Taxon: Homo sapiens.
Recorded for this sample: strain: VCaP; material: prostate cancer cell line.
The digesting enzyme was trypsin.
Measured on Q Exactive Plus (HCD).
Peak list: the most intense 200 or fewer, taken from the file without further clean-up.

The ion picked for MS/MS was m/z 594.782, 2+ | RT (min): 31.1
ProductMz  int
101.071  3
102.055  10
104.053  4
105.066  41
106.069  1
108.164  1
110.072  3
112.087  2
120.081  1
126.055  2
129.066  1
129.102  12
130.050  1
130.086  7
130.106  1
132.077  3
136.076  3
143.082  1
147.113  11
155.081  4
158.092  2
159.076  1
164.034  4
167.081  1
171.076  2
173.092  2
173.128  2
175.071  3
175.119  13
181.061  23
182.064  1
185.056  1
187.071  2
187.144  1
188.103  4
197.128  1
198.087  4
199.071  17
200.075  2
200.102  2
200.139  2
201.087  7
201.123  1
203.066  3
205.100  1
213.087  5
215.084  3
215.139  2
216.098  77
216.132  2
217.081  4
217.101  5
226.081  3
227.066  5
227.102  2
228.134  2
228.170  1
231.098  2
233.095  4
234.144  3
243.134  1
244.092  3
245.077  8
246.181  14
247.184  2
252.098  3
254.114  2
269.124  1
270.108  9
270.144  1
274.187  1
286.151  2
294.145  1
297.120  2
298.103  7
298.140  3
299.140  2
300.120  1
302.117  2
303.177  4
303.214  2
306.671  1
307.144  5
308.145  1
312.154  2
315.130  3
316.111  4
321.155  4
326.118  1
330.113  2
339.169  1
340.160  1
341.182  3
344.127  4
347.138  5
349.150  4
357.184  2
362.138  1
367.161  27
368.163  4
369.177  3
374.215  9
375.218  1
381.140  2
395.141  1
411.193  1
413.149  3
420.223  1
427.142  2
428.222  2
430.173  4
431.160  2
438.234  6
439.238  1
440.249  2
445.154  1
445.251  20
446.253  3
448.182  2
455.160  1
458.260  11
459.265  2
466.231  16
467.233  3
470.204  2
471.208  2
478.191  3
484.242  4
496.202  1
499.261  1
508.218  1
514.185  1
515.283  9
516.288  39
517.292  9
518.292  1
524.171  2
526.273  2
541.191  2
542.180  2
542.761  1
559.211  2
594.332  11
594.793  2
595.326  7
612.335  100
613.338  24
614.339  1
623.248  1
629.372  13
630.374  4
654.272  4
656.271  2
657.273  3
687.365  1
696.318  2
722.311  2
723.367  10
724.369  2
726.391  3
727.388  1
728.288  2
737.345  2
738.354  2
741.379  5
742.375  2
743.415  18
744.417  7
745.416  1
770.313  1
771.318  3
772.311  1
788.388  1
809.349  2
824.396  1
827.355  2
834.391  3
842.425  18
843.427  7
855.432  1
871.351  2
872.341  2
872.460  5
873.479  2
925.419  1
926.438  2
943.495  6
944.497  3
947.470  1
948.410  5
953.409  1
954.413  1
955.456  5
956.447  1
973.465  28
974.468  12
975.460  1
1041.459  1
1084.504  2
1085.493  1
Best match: SQMTEPGPDVK 0.99
Theoretical neutral mass: 1187.5492 Da
Share of listed intensity explained: 51%
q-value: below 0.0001
Source protein: Protein IMPACT (IMPACT, Q9P2X3)
Location: 117-127
Taxon: Homo sapiens
Precursor neutral mass: 1187.549 Da
Stretches of unproven order: S1-Q2, P8-D9
Peaks accounted for: 101.071 imm Q, 102.055 imm E, 104.053 imm M, 129.102 y1-H2O, 130.086 y1-NH3, 130.106 y1-H2O M+1, 147.113 y1, 155.081 internal-PG, 188.103 a2, 198.087 b2-H2O, 199.071 b2-NH3, 200.075 b2-NH3 M+1, 205.100 internal-MT-CO, 213.087 internal-PD, 215.084 internal-MT-H2O, 216.098 b2, 217.101 b2 M+1, 227.102 internal-EP, 228.170 y2-H2O, 231.098 internal-TE, 233.095 internal-MT, 246.181 y2, 247.184 y2 M+1, 270.108 internal-GPD, 306.671 y6++, 312.154 internal-PDV, 330.113 b3-NH3, 344.127 internal-MTE-H2O, 347.138 b3, 362.138 internal-MTE, 367.161 internal-PGPD, 368.163 internal-PGPD M+1, 369.177 internal-GPDV, 430.173 b4-H2O, 431.160 b4-NH3, 440.249 y4-H2O, 448.182 b4, 458.260 y4, 459.265 y4 M+1, 466.231 internal-PGPDV, 467.233 internal-PGPDV M+1, 515.283 y5, 612.335 y6, 613.338 y6 M+1, 614.339 y6 M+2, 656.271 b6-H2O, 723.367 y7-H2O, 724.369 y7-H2O M+1, 741.379 y7, 842.425 y8, 843.427 y8 M+1, 955.456 y9-H2O, 973.465 y9, 974.468 y9 M+1, 1084.504 y10-NH3